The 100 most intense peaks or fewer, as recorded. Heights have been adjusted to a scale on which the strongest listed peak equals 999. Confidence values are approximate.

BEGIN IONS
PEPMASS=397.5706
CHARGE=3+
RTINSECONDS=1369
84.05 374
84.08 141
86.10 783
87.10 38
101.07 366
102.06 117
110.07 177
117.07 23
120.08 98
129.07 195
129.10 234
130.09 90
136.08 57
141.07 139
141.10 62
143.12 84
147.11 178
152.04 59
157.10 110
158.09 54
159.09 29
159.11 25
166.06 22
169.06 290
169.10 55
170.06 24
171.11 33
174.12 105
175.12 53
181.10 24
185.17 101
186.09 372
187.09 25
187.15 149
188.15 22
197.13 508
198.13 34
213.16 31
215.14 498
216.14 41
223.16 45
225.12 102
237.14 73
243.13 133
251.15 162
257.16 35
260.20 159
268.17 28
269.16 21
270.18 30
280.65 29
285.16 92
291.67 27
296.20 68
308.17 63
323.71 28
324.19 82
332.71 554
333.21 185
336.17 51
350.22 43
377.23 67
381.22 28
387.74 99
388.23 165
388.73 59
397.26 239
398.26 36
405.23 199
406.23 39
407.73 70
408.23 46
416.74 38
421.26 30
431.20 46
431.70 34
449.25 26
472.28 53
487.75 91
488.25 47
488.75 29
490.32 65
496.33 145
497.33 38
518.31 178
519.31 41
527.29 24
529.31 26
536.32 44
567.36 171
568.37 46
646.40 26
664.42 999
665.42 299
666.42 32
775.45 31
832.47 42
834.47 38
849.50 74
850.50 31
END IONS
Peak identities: 84.05 [immonium E-H2O] | 84.08 [immonium K-NH3] | 86.10 [immonium L/I] | 87.10 [immonium L/I M+1] | 101.07 [immonium Q] | 102.06 [a1+] | 110.07 [immonium H] | 129.10 [y1-H2O+] | 130.09 [y1-NH3+] | 141.10 [PA-CO internal] | 143.12 [AV-CO internal] | 147.11 [y1+] | 157.10 [VG internal] | 158.09 [GQ-CO internal] | 169.10 [PA internal] | 171.11 [AV internal] | 185.17 [LV-CO internal] | 186.09 [GQ internal] | 187.09 [GQ internal M+1] | 213.16 [LV internal] | 215.14 [a2+] | 216.14 [a2+ M+1] | 223.16 [HL-CO internal] | 225.12 [b2-H2O+] | 237.14 [VH internal] | 243.13 [b2+] | 251.15 [HL internal] | 260.20 [y2+] | 268.17 [PAV internal] | 270.18 [LVG internal] | 285.16 [VGQ internal] | 308.17 [AVH internal] | 324.19 [b3-H2O+] | 332.71 [y6++] | 333.21 [y6++ M+1] | 350.22 [VHL internal] | 381.22 [b4-H2O+] | 388.23 [y7-NH3++] | 388.73 [y7-NH3++ M+1] | 405.23 [PAVH internal] | 406.23 [PAVH internal M+1] | 416.74 [y8-NH3++] | 421.26 [AVHL internal] | 496.33 [y4+] | 497.33 [y4+ M+1] | 518.31 [PAVHL internal] | 519.31 [PAVHL internal M+1] | 527.29 [b5+] | 567.36 [y5+] | 568.37 [y5+ M+1] | 664.42 [y6+] | 665.42 [y6+ M+1] | 666.42 [y6+ M+2] | 775.45 [y7-NH3+] | 832.47 [y8-NH3+] | 849.50 [y8+] | 850.50 [y8+ M+1]
Peptide matches:
  ELVGQPAVHLK (prob. 99%)
Modified residues: none
Bonds covered: 7 of 10
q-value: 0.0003

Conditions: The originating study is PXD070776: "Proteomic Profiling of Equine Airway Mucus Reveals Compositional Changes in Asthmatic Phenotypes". Species sampled: Equus caballus. Sample conditions: material: airway mucus from bronchoalveolar lavage fluid; extract: Alcian Blue precipitated mucus pellet, FASP tryptic digest. Proteolytic enzyme: trypsin. Setup: Q Exactive HF, HCD.